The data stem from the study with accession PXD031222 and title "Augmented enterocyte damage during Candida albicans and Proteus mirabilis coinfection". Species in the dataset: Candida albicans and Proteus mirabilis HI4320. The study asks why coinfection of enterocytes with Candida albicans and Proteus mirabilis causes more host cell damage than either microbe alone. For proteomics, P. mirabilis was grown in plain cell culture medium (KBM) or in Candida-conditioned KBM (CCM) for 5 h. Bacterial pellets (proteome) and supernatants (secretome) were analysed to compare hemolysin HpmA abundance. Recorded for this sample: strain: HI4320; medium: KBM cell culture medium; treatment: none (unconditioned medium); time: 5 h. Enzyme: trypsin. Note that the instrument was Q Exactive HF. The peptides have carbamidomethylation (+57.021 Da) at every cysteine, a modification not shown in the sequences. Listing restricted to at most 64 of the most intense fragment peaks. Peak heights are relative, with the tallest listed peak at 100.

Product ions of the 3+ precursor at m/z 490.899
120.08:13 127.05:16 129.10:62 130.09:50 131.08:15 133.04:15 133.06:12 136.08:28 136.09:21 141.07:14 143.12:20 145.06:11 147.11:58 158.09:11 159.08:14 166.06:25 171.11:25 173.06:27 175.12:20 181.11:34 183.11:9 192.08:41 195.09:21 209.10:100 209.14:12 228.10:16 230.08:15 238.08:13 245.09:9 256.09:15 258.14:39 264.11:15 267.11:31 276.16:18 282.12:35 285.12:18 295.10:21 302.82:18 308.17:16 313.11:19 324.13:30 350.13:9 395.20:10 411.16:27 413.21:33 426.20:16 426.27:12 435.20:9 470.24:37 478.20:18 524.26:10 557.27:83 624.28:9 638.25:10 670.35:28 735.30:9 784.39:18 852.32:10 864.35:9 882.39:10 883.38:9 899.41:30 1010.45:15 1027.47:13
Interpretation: LGDGTQDNLSGHEK
Confidence: 0.99
Modified residues: none; Calculated monoisotopic mass: 1469.6746 Da; Backbone bonds with an ion: 10 of 13; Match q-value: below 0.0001; Protein match: Aspartate--ammonia ligase (asnA, B4F0D5)
Peak labels:
120.08 13 unknown
127.05 16 unknown
129.10 62 y1-H2O+
130.09 50 y1-NH3+
131.08 15 unknown
133.04 15 unknown
133.06 12 unknown
136.08 28 unknown
136.09 21 unknown
141.07 14 unknown
143.12 20 a2+
145.06 11 unknown
147.11 58 y1+
158.09 11 unknown
159.08 14 unknown
166.06 25 unknown
171.11 25 b2+
173.06 27 unknown
175.12 20 unknown
181.11 34 unknown
183.11 9 unknown
192.08 41 unknown
195.09 21 unknown
209.10 100 unknown
209.14 12 unknown
228.10 16 unknown
230.08 15 internal GDG
238.08 13 unknown
245.09 9 unknown
256.09 15 unknown
258.14 39 a3+
264.11 15 internal SGH-H2O
267.11 31 unknown
276.16 18 y2+
282.12 35 internal SGH
285.12 18 unknown
295.10 21 unknown
302.82 18 unknown
308.17 16 unknown
313.11 19 unknown
324.13 30 internal GHE
350.13 9 unknown
395.20 10 y3-H2O+
411.16 27 internal SGHE
413.21 33 y3+
426.20 16 b5-H2O+
426.27 12 unknown
435.20 9 unknown
470.24 37 y4+
478.20 18 unknown
524.26 10 unknown
557.27 83 y5+
624.28 9 unknown
638.25 10 unknown
670.35 28 y6+
735.30 9 unknown
784.39 18 y7+
852.32 10 unknown
864.35 9 unknown
882.39 10 y8-NH3+
883.38 9 unknown
899.41 30 y8+
1010.45 15 y9-NH3+
1027.47 13 y9+